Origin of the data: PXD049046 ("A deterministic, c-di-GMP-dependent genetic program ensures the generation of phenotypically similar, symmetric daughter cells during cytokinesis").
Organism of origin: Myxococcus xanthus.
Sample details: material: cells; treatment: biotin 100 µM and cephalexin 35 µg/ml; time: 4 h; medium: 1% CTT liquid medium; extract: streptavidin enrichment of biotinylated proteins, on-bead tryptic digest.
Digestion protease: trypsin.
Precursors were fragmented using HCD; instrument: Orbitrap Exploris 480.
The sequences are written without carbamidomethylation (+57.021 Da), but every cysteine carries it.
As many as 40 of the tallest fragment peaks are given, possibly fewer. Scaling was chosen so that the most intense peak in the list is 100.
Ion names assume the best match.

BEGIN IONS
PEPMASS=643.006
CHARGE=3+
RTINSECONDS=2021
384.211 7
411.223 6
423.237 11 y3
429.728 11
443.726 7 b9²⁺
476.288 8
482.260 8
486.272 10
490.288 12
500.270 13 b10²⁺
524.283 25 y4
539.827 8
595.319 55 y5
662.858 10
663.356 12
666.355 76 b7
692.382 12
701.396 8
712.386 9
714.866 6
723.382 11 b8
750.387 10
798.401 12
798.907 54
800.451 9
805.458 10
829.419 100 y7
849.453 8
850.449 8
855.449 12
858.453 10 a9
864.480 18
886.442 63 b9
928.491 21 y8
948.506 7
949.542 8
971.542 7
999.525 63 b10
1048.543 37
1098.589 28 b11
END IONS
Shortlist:
1. GVLHTTGGYLVYAATTFR 90%
Mods: none
Theoretical neutral mass: 1925.9999 Da
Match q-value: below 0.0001
Precursor neutral mass: 1925.996 Da
Residues whose order the peaks leave open: G1-G7, Y12-A13, T16-R18